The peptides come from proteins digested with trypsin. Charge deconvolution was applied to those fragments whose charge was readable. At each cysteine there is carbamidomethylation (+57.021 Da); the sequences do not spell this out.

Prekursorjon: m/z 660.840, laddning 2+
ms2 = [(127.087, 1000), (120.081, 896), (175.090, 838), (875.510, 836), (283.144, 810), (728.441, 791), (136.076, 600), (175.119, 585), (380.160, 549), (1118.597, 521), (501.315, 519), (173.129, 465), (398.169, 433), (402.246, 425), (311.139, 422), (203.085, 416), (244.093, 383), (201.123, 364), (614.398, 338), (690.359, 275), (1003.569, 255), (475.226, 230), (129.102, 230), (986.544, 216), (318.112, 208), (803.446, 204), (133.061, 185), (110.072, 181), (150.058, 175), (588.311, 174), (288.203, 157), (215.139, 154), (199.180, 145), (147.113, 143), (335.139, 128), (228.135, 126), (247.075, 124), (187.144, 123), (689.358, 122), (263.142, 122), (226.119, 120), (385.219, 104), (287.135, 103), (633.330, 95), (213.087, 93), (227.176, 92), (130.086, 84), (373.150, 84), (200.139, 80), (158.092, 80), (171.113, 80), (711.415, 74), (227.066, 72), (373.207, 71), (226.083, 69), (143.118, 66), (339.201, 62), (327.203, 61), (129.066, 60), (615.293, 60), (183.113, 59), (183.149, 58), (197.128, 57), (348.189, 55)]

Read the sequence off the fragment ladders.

The precursor appears at m/z 660.840 with charge 2+; its neutral mass is 1319.665 Da.

y series from the C-terminal end, starting value H2O + H+ (19.018):
y1 175.119: +156.101 = R
y2 288.203: +113.084 = L/I
y3 402.246: +114.043 = N
y4 501.315: +99.069 = V
y5 614.398: +113.083 = L/I
y6 728.441: +114.043 = N
y7 875.510: +147.069 = F
y8 1003.569: +128.059 = Q
y9 1118.597: +115.028 = D
Subtract the last y ion from the whole peptide (MH+): 202.08 = possibly A + M, or D + S, or T + T (order not shown)

The b ions, taken from the N-terminus, build up from a proton (1.007):
b2 203.085: +202.078 = possibly A + M, or D + S, or T + T (order not shown)
b3 318.112: +115.027 = D

Putting the steps together: [202.078 Da]DQFNLVNLR. This is not a full sequence. L is written for L/I.

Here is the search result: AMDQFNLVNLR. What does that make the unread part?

- AM: calculated 202.078, observed 202.078
Calculated mass 1319.666 Da; observed 1319.665 Da.

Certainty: very strong
Assignments: imm(F) (120.081); y(1)-NH3 (158.092); a(2) (175.090); y(1) (175.119); int(NL-CO) (200.139); b(2) (203.085); int(NL) (228.135); int(DQ) (244.093); int(MD) (247.075); y(2) (288.203); b(3) (318.112); int(NLV) (327.203); y(3)-NH3 (385.219); y(3) (402.246); y(4) (501.315); y(5) (614.398); y(6)-NH3 (711.415); y(6) (728.441); y(7) (875.510); y(8)-NH3 (986.544); y(8) (1003.569); y(9) (1118.597)